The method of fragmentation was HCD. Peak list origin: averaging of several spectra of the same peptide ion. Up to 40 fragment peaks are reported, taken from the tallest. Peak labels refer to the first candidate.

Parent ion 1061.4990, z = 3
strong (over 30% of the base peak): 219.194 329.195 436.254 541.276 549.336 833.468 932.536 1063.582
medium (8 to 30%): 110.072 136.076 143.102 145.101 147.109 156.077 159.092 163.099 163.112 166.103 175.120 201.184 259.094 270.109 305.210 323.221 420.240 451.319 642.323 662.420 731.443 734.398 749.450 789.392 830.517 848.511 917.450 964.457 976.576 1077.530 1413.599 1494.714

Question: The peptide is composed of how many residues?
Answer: It has 25 residues.

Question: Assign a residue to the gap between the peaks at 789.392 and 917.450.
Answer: Measured gap 128.058 versus residue mass 128.059: a match to glutamine (Q).

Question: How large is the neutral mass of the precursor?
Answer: 3181.475 Da, the result of (m/z minus 1.00728) times 3.

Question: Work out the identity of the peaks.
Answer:
175.120 y1
329.195 y3
541.276 y5
642.323 y6
789.392 y7
917.450 y8
436.254 b1
549.336 b2
662.420 b3
749.450 b4
848.511 b5
976.576 b6
1494.714 b10
731.443 b4-H2O
830.517 b5-H2O
270.109 DPG internal
159.092 imm. W
305.210 whole tag

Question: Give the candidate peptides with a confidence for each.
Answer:
* (+304.21)-MLISVQC(+57.02)ENDPGDSTWQQFTPDGPR (99%)

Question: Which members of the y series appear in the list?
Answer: y1, y3, y5, y6, y7 and y8.